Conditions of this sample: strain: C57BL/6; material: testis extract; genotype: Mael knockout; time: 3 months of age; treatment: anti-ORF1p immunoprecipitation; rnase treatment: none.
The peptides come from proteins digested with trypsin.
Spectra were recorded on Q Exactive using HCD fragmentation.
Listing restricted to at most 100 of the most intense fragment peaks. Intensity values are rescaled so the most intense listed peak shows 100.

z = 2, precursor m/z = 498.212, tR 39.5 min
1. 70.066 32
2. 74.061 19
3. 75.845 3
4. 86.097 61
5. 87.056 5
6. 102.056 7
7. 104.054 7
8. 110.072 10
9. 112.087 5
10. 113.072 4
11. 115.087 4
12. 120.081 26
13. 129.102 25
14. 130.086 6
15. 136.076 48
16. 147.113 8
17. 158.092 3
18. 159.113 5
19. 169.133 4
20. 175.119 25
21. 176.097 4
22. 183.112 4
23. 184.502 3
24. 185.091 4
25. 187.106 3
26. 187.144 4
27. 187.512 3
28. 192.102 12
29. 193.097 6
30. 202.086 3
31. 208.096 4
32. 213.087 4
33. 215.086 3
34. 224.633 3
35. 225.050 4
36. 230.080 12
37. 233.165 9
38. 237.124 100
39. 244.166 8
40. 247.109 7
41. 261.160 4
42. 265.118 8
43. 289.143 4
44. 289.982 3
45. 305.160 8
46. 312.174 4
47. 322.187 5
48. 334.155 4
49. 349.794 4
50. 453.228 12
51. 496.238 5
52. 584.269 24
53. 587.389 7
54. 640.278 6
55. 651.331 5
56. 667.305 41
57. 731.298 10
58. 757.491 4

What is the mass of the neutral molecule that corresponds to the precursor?
From (m/z − 1.00728) × 2 we get 994.409 Da.

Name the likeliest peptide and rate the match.
TYM(ox)MMFR
Assignment confidence: 0.99

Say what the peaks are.
74.061 a1, 104.054 M immonium, 112.087 R-17 immonium, 120.081 F immonium, 136.076 Y immonium, 158.092 y1-17, 175.119 y1, 237.124 a2, 247.109 b2-18, 265.118 b2, 305.160 y2-17, 322.187 y2, 453.228 y3, 584.269 y4, 667.305 y5-64, 731.298 y5

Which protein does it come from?
Protein Aster-B (Gramd1b, Q80TI0), residues 192 to 198.